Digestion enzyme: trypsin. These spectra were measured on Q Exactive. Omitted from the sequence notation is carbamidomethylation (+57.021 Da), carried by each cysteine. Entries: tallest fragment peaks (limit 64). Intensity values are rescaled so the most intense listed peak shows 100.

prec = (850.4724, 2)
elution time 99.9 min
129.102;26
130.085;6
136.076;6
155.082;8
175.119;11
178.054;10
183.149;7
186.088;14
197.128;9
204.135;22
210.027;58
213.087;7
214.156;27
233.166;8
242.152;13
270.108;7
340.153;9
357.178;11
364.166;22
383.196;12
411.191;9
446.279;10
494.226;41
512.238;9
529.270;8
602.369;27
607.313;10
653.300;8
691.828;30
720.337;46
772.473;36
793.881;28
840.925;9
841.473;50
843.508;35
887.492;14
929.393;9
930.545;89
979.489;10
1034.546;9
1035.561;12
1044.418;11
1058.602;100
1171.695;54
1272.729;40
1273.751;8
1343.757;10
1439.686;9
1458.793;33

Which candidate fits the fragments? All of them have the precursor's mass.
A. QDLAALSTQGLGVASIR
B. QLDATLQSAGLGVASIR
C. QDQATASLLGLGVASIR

Option B.

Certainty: 0.99
Fragment ions: 175.119 y1 | 446.279 y4 | 602.369 y6 | 772.473 y8 | 843.508 y9 | 930.545 y10 | 1058.602 y11 | 1171.695 y12 | 1272.729 y13 | 1343.757 y14 | 1458.793 y15 | 242.152 b2 | 357.178 b3 | 529.270 b5 | 340.153 b3-NH3 | 411.191 b4-NH3 | 512.238 b5-NH3 | 214.156 a2 | 841.473 p-H2O++